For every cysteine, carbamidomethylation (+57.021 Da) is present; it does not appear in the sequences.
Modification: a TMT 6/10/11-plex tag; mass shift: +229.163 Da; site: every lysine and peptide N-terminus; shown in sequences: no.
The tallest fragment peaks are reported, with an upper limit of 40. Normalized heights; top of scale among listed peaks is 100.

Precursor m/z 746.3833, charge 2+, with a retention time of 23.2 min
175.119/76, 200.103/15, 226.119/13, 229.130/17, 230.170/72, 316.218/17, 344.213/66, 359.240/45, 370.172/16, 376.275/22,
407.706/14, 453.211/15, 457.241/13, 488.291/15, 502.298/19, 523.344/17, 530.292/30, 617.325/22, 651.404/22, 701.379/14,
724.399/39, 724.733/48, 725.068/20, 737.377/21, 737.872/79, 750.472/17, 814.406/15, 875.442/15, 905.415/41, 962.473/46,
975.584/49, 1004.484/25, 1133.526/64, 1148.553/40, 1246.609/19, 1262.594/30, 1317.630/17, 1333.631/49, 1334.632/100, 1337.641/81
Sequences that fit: {"NWSQCVELAR": "firm, 99%"}
PTMs: only the fixed ones
Molecular formula: C61[13C]4H103N18[15N]O19S
Error: +1.2 ppm
Share of listed intensity explained: 53%
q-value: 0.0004
Protein match: Ubiquitin-like modifier-activating enzyme 6 (UBA6, A0AVT1)
Protein positions: 695-704
Organism: Homo sapiens
Precursor neutral mass: 1490.752 Da
Ion assignments: y(1) at 175.119, y(2)-NH3 at 229.130, whole tag at 230.170, a(1) at 316.218, b(1) at 344.213, y(3) at 359.240, a(2) at 502.298, b(2) at 530.292, b(3) at 617.325, parent-H2O^2 at 737.377, parent-NH3^2 at 737.872, y(7) at 875.442, b(5) at 905.415, y(8) at 962.473, b(6) at 1004.484, b(7) at 1133.526, y(9) at 1148.553, b(8) at 1246.609

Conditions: Species of origin: Homo sapiens. Recorded for this sample: material: sperm from semen; clinical group: normal. Protease: trypsin. Precursors were fragmented using HCD; instrument: Orbitrap Fusion.